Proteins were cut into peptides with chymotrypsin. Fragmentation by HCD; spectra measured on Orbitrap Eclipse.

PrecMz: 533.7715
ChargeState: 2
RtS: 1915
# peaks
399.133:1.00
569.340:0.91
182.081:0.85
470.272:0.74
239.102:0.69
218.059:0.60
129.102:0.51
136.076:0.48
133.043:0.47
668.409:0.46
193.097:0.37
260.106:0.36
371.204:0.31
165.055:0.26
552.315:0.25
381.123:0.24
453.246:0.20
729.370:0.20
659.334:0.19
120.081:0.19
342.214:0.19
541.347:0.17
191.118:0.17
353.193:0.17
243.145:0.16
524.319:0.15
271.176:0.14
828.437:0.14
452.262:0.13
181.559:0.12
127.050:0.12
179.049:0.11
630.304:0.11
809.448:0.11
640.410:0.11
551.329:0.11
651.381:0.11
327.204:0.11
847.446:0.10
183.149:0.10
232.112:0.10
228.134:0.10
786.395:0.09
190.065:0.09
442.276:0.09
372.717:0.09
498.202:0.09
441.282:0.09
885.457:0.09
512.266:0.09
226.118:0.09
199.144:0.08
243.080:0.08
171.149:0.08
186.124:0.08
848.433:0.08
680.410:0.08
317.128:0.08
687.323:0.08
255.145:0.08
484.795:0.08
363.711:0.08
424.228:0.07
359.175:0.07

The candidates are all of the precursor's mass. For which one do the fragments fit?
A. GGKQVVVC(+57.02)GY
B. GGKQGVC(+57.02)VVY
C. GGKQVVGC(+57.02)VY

Option A.

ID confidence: high
Fragment annotation: 133.043 (imm C(cam)); 136.076 (imm Y); 171.149 (int VV-CO); 182.081 (y1); 186.124 (int GK); 190.065 (int C(+57.02)G-CO); 199.144 (int VV); 218.059 (int C(+57.02)G); 226.118 (b3-NH3); 228.134 (int QV); 232.112 (int VC(+57.02)-CO); 239.102 (y2); 243.145 (b3); 260.106 (int VC(+57.02)); 317.128 (int VC(+57.02)G); 327.204 (int QVV); 353.193 (b4-H2O); 359.175 (int VVC(+57.02)); 371.204 (b4); 381.123 (y3-H2O); 399.133 (y3); 442.276 (a5); 452.262 (b5-H2O); 453.246 (b5-NH3); 470.272 (b5); 498.202 (y4); 541.347 (a6); 551.329 (b6-H2O); 552.315 (b6-NH3); 569.340 (b6); 640.410 (a7); 651.381 (b7-NH3); 668.409 (b7); 828.437 (b8); 885.457 (b9)